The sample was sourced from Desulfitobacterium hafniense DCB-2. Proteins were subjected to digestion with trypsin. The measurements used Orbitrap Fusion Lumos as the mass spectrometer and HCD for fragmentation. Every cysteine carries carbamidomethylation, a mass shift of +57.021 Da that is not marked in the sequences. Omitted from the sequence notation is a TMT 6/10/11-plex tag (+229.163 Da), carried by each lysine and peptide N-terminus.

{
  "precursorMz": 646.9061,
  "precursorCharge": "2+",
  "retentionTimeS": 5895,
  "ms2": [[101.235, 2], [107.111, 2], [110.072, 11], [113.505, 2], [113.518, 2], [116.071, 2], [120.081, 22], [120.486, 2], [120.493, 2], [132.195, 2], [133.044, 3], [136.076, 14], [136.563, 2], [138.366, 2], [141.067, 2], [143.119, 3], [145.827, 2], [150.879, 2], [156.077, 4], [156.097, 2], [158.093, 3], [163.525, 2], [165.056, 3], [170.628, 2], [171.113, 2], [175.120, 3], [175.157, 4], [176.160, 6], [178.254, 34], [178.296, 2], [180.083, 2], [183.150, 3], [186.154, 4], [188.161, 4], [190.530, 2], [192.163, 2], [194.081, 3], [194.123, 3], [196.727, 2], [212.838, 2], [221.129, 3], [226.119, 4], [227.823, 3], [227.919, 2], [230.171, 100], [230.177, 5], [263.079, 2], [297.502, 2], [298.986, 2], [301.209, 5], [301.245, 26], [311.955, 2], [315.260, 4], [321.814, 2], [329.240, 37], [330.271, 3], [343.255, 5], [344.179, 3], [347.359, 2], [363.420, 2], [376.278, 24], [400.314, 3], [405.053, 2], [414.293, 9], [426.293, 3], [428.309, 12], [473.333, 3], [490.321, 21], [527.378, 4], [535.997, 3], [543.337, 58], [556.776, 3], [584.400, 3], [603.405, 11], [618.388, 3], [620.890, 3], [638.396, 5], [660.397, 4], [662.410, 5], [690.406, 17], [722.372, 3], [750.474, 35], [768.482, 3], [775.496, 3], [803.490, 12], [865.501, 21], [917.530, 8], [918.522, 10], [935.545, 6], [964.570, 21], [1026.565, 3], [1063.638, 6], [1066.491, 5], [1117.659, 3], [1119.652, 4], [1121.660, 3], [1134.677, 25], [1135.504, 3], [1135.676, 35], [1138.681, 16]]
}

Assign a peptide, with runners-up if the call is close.
VVDFLNK (confidence 99%)

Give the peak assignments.
120.081 imm. F | 230.171 tag ion | 301.245 a1 | 329.240 b1 | 376.278 y1 | 400.314 a2 | 428.309 b2 | 490.321 y2 | 543.337 b3 | 603.405 y3 | 638.396 p-17^2+ | 662.410 a4 | 690.406 b4 | 750.474 y4 | 775.496 a5 | 803.490 b5 | 865.501 y5 | 917.530 b6 | 964.570 y6

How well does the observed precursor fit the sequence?
Theoretical m/z 646.9026; mass error +5.5 ppm.

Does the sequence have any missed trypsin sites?
Missed cleavages: none.